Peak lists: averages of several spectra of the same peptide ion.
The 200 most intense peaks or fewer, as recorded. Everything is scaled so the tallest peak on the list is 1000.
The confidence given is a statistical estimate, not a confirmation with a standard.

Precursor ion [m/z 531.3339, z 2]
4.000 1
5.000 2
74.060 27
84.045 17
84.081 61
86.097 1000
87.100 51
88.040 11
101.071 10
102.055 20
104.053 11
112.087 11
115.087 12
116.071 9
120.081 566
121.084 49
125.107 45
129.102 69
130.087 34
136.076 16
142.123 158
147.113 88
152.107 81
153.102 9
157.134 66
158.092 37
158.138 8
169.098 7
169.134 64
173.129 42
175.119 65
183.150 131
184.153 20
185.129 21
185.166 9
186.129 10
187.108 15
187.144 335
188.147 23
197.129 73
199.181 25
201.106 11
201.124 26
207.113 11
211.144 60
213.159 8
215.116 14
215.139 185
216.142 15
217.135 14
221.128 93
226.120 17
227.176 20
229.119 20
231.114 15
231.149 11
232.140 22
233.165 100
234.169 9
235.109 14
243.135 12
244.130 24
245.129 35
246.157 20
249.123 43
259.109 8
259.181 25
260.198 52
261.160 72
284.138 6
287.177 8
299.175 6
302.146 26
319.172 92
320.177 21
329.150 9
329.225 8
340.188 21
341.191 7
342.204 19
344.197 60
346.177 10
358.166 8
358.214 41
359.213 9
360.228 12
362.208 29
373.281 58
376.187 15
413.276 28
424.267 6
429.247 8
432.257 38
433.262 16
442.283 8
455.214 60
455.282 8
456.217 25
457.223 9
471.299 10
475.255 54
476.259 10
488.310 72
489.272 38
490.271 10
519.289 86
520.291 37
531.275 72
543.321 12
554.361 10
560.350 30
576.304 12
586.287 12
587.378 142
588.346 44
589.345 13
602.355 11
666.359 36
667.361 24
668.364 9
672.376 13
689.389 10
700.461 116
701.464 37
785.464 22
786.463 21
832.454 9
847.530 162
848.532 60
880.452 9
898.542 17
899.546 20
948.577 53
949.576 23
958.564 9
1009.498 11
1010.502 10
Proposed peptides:
  LTFLVDLIK | 0.99
Modified residues: none; Calculated mass: 1060.6532 Da; Matched intensity: 64%; Protein match: Maltose/maltodextrin-binding periplasmic protein (malE, P0AEX9); Location: 218-226; Taxon: Escherichia coli; Residues whose order the peaks leave open: none
Interpreted peaks: 86.097 imm(L/I), 120.081 imm(F), 187.144 a2, 215.139 b2, 847.530 y7, 587.378 y5, 700.461 y6, 233.165 int FL-CO, 221.128 int TF-CO, 147.113 y1, 197.129 b2-H2O, 261.160 int FL, 488.310 y4, 129.102 y1-H2O, 84.081 imm(K-NH3), 848.532 y7 isotope, 344.197 b3-H2O, 373.281 y3, 475.255 int FLVD, 948.577 y8, 260.198 y2, 87.100 imm(L/I) isotope, 121.084 imm(F) isotope, 249.123 int TF, 701.464 y6 isotope, 130.087 y1-NH3, 362.208 b3, 74.060 imm(T), 201.124 int DL-CO, 199.181 int LI-CO, 188.147 a2 isotope, 949.576 y8 isotope, 227.176 int LI, 229.119 int DL, 342.204 int DLI, 216.142 b2 isotope, 231.114 int TF-H2O, 360.228 int FLV, 88.040 imm(D), 689.389 b6, 476.259 int FLVD isotope, 185.166 int LV-CO, 234.169 int FL-CO isotope, 213.159 int LV, 424.267 y7++

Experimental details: Sample source (organism): Escherichia coli. Tandem mass spectra were obtained by HCD.